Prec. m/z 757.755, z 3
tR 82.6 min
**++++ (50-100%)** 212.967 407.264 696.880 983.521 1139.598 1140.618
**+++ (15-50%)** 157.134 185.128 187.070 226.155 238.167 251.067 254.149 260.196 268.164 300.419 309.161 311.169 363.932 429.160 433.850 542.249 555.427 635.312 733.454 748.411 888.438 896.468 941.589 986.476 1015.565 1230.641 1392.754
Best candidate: ALTYFVALPGVGVSM(diox)LNVFLK
Confidence: 0.40
Fragment assignments:
157.134: a2
185.128: b2
251.067: int. SM(diox)
254.149: int. PGV
260.196: y2
268.164: b3-H2O
311.169: int. PGVG
407.264: y3
696.880: y13²⁺
733.454: y6
983.521: y8
1015.565: b10-H2O
1392.754: y13

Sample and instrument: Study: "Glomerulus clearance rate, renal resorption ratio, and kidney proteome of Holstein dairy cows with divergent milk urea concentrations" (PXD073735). The biological material was derived from Bos taurus. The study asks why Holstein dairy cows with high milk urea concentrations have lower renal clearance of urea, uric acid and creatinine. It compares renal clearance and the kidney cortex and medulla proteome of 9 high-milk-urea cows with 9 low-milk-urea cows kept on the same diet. Sample conditions: strain: German Holstein; material: kidney cortex and medulla; medium: total mixed ration, 15% crude protein. Proteolysis was carried out with trypsin. Source instrument: Q Exactive HF.